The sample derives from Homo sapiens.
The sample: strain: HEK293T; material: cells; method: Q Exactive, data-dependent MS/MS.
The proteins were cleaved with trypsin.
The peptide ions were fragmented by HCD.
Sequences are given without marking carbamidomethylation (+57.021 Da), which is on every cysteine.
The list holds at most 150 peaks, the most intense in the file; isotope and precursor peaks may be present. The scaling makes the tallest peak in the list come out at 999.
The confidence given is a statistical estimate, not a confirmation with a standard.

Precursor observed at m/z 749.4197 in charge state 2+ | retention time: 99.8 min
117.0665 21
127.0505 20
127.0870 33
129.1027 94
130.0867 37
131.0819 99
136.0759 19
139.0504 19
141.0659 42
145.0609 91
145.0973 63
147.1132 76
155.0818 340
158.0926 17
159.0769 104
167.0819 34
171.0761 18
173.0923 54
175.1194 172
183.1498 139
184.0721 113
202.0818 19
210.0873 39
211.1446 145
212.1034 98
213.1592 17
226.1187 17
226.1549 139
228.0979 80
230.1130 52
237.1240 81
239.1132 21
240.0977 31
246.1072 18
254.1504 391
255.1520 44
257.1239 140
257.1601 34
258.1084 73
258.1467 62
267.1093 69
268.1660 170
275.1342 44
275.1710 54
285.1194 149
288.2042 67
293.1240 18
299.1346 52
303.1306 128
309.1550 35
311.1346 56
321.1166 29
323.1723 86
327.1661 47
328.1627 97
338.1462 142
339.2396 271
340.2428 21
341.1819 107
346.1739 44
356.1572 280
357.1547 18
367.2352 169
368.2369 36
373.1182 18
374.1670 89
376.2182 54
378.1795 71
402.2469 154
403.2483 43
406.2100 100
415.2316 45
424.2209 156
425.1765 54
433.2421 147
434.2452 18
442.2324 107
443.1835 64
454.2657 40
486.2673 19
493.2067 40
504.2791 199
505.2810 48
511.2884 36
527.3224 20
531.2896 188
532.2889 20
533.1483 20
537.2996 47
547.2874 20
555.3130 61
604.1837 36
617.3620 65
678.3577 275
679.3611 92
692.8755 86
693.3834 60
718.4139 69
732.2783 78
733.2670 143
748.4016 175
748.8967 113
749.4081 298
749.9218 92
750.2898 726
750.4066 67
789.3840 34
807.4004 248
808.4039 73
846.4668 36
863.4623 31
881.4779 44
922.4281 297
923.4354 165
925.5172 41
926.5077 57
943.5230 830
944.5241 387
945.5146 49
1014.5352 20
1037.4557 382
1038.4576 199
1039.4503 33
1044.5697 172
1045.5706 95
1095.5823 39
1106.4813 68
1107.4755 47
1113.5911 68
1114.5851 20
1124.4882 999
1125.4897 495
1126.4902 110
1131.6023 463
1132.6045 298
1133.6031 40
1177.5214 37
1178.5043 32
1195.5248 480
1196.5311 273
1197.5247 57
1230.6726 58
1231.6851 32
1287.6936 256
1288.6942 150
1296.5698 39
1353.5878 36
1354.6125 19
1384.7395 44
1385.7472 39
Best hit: IPGVSTPQTLAGTQK (confidence 99%)
Modifications: none | Chemical formula: C65H112N18O22 | Precursor mass error: +3.3 ppm | Matched intensity: 37% | Bond coverage: 14 of 14 | Protein: MAX gene-associated protein (MGA, Q8IWI9) | Location: 1553-1567 | Species: Homo sapiens | Precursor neutral mass: 1496.825 Da | Order taken from the database: none
Identified fragments: y1-H2O 129.10 | y1-NH3 130.09 | y1 147.11 | a2 183.15 | b2 211.14 | internal AGT-H2O 212.10 | internal AGT 230.11 | internal PGV 254.15 | internal PGV 13C 255.15 | y2-H2O 257.16 | y2-NH3 258.15 | b3 268.17 | y2 275.17 | internal TPQ-H2O 309.16 | internal TPQ 327.17 | a4 339.24 | a4 13C 340.24 | internal PGVS 341.18 | b4 367.24 | b4 13C 368.24 | y3 376.22 | y4-H2O 415.23 | y4 433.24 | y4 13C 434.25 | internal PGVST 442.23 | b5 454.27 | y5-H2O 486.27 | y5 504.28 | y5 13C 505.28 | internal PQTLA 511.29 | a6 527.32 | b6-H2O 537.30 | b6 555.31 | y6 617.36 | y14++ 692.88 | y14++ 13C 693.38 | y7 718.41 | y8 846.47 | b9-H2O 863.46 | b9 881.48 | y9-H2O 925.52 | y9 943.52 | y9 13C 944.52 | y10 1044.57 | y10 13C 1045.57 | y11-H2O 1113.59 | y11-H2O 13C 1114.59 | y11 1131.60 | y11 13C 1132.60 | y11 13C2 1133.60 | y12 1230.67 | y12 13C 1231.69 | y13 1287.69 | y13 13C 1288.69 | y14 1384.74 | y14 13C 1385.75